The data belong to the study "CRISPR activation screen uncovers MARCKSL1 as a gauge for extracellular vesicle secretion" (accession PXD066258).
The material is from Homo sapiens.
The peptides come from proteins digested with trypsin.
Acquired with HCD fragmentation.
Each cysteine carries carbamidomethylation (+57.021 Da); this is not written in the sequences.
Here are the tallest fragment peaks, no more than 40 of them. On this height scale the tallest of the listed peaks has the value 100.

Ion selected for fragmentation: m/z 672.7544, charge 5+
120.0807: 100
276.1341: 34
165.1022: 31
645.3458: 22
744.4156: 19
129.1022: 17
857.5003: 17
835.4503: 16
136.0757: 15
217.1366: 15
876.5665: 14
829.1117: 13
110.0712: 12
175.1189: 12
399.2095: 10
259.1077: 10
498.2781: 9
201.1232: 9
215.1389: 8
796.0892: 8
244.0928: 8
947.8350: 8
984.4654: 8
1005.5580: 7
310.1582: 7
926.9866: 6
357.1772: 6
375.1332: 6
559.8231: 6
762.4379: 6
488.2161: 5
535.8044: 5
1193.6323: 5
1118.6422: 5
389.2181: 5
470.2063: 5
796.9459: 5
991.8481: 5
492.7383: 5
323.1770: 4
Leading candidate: FQIMNEIVYEKIMEHAGKNQVLVFVHSR, probability 90%
Modifications: none
Mass error: +1.1 ppm
Matched intensity: 58%
Bonds covered: 8 of 27
Source protein: U5 small nuclear ribonucleoprotein 200 kDa helicase (SNRNP200, O75643)
Position in protein: 701-728
Organism: Homo sapiens
Precursor neutral mass: 3358.736 Da
Residues the ladder does not order: F1-Q2, M4-V21, H26-S27
Fragment ions:
y(1) 175.1189
y(3) 399.2095
y(4) 498.2781
y(5) 645.3458
y(5)++ 323.1770
y(6) 744.4156
y(7) 857.5003
b(2) 276.1341
b(3) 389.2181
b(2)-NH3 259.1077
internal NE 244.0928
internal NEI 357.1772
internal MNE 375.1332
internal IMNE 488.2161
imm. H 110.0712
imm. F 120.0807
imm. Y 136.0757